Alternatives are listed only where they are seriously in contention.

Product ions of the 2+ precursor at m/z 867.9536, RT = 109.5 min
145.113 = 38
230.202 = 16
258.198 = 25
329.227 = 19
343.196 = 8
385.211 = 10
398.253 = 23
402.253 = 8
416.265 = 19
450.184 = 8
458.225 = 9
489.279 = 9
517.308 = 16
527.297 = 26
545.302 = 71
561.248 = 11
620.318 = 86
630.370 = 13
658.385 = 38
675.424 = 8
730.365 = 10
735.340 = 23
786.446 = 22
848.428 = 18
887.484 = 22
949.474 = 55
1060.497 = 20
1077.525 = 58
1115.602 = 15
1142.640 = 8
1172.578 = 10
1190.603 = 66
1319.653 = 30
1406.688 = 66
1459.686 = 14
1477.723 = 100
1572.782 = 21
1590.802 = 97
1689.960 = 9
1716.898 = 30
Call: [+144.1021]-IASELQTIDMSNIR, very high, 99%
Mods: an iTRAQ 4-plex tag on the N-terminus; Theoretical neutral mass: 1733.9104 Da; Precursor error: -10.2 ppm; Explained intensity: 76%; Cleavages seen: 11 of 13; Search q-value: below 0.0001; Protein match: Heterodisulfide reductase subunit B (DN052_09125, A0A2W1K1L8); Protein positions: 239-252; Order not shown by the fragments: N12-R14
Fragment ions:
| m/z | ion |
|---|---|
| 230.202 | a1 |
| 258.198 | b1 |
| 329.227 | b2 |
| 343.196 | int LQT |
| 398.253 | b3-18 |
| 402.253 | y3 |
| 416.265 | b3 |
| 458.225 | int SELQ |
| 489.279 | y4 |
| 517.308 | a4 |
| 527.297 | b4-18 |
| 545.302 | b4 |
| 620.318 | y5 |
| 658.385 | b5 |
| 730.365 | y13-18^2 |
| 735.340 | y6 |
| 786.446 | b6 |
| 848.428 | y7 |
| 887.484 | b7 |
| 949.474 | y8 |
| 1060.497 | y9-17 |
| 1077.525 | y9 |
| 1115.602 | b9 |
| 1190.603 | y10 |
| 1319.653 | y11 |
| 1406.688 | y12 |
| 1477.723 | y13 |

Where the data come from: The biological material was derived from Acidithiobacillus ferrooxidans ATCC 53993. The sample: strain: ATCC 53993; material: cells; itraq mix: control (114), adapted to 100 mM CdSO4 (115), 60 min shock in 75 mM CdSO4 (116). Digestion of the proteins employed trypsin. Instrument for these spectra: TripleTOF 5600.